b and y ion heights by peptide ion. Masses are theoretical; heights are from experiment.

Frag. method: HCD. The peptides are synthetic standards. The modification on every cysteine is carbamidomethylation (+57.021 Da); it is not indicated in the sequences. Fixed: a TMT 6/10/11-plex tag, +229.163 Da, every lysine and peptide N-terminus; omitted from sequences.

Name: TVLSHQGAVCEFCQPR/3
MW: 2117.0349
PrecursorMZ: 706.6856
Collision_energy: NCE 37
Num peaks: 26
175.119 9 y1
272.172 19 y2
331.218 14 b1
384.234 19 b5 2+
400.230 6 y3
430.286 31 b2
448.264 35 b6 2+
476.774 68 b7 2+
512.293 27 b8 2+
543.370 49 b3
560.261 10 y4
561.827 5 b9 2+
630.402 100 b4
641.842 2 b10 2+
744.827 1 y12 2+
767.461 22 b5
836.372 19 y6
895.520 2 b6
952.541 1 b7
972.469 1 b15 2+
996.403 52 y7
1023.578 2 b8
1095.471 25 y8
1166.508 13 y9
1223.530 47 y10
1351.588 11 y11

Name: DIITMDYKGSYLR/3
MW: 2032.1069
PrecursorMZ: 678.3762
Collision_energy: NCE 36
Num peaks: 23
175.119 46 y1
288.203 2 y2
345.197 37 b1
451.266 3 y3
458.281 28 b2
476.793 3 y6 2+
538.298 1 y4
558.324 100 y7 2+
571.365 23 b3
595.320 9 y5
615.838 4 y8 2+
681.358 5 y9 2+
719.904 10 b8 2+
731.882 10 y10 2+
748.415 4 b9 2+
788.424 8 y11 2+
791.931 16 b10 2+
803.453 3 b5
844.966 14 y12 2+
873.463 11 b11 2+
918.480 34 b6
930.005 14 b12 2+
1115.641 2 y7

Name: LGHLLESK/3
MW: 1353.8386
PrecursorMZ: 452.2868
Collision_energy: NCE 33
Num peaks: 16
232.158 1 y2 2+
269.171 93 b3 2+
325.713 59 b4 2+
343.254 3 b1
353.221 1 y4 2+
376.276 15 y1
382.255 12 b5 2+
400.276 21 b2
446.776 8 b6 2+
463.308 57 y2
490.292 1 b7 2+
537.335 100 b3
592.350 66 y3
650.419 13 b4
705.434 31 y4
818.518 3 y5

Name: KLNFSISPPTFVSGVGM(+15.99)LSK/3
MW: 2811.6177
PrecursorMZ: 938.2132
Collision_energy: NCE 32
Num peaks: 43
362.217 3 y4 2+
376.276 21 y1
407.781 6 b3 2+
440.262 1 y6 2+
463.308 27 y2
468.773 2 y7 2+
481.315 6 b4 2+
512.289 4 y8 2+
524.831 32 b5 2+
561.823 1 y9 2+
576.392 18 y3
581.373 36 b6 2+
587.428 7 b1
624.889 100 b7 2+
673.416 9 b8 2+
700.512 3 b2
721.942 2 b9 2+
723.427 5 y4
734.408 4 y12 2+
772.466 24 b10 2+
780.449 34 y5
782.934 81 y13 2+
814.555 4 b3
826.450 5 y14 2+
846.000 19 b11 2+
879.517 6 y6
895.534 24 b12 2+
926.508 2 y16 2+
936.539 15 y7
939.050 20 b13 2+
961.624 6 b4
967.561 9 b14 2+
1017.095 6 b15 2+
1023.571 26 y8
1045.606 4 b16 2+
1048.656 11 b5
1122.639 8 y9
1161.740 20 b6
1248.772 53 b7
1269.707 3 y10
1370.755 2 y11
1467.808 6 y12
1564.861 4 y13

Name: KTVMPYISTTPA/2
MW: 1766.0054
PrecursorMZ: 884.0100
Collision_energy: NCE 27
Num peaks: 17
187.108 100 y2
288.155 21 y3
587.428 4 b1
589.854 52 b6 2+
646.396 90 b7 2+
688.476 3 b2
689.912 64 b8 2+
740.436 43 b9 2+
787.544 9 b3
790.960 97 b10 2+
849.435 1 y8
918.585 30 b4
1178.701 9 b6
1291.785 12 b7
1378.817 7 b8
1479.865 6 b9
1580.912 12 b10